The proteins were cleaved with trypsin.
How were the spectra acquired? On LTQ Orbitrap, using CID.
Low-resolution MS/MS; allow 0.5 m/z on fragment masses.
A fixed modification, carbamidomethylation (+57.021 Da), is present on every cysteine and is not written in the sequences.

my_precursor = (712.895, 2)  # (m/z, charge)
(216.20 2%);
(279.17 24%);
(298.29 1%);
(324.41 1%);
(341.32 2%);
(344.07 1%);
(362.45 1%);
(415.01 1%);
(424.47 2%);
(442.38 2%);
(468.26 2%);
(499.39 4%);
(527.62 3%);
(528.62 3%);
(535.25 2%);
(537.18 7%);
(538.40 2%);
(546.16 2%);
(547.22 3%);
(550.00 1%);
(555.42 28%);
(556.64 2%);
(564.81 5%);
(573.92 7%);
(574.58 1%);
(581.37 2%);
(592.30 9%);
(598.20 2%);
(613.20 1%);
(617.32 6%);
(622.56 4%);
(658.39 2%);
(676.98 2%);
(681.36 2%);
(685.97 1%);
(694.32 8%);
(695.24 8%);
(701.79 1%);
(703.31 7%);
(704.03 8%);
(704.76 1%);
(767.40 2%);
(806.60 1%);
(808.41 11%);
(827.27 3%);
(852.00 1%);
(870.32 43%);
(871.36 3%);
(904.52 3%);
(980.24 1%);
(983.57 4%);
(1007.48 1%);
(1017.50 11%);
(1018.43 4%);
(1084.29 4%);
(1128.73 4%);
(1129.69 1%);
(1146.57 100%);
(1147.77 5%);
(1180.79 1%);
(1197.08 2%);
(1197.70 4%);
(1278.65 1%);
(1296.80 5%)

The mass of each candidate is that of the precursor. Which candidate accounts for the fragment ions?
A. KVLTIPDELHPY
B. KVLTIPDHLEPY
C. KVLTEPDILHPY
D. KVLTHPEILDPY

B. Ion types: b and y; matched: 14 for A, 16 for B, 10 for C and 10 for D.

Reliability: 0.99
What each peak is: y2 at 279.17; b4-18 at 424.47; b4 at 442.38; b5 at 555.42; y5 at 658.39; precursor-18^2 at 704.03; b7 at 767.40; y7 at 870.32; y7 13C at 871.36; b8 at 904.52; y8 at 983.57; b9 at 1017.50; b9 13C at 1018.43; b10-18 at 1128.73; b10 at 1146.57; y10 at 1197.70; y11 at 1296.80